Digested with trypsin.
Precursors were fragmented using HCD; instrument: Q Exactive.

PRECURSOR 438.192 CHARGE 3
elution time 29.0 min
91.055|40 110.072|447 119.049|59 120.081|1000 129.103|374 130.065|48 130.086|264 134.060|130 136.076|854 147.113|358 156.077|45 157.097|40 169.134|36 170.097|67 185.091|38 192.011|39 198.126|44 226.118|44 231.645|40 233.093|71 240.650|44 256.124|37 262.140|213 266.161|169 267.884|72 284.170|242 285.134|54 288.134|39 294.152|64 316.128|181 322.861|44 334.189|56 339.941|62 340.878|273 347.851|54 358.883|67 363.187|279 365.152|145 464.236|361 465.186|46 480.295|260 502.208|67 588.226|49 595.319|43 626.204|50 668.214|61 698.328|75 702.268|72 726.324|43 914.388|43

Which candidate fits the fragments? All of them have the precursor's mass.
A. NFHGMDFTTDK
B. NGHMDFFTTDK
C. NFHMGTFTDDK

Option A.

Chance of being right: 99%
Fragment ions:
imm F	120.08
imm H	110.07
y1-H2O	129.10
y4	464.24
y1	147.11
y3	363.19
y1-NH3	130.09
y2	262.14
b6	702.27
FH internal	285.13
y6	726.32
y8	914.39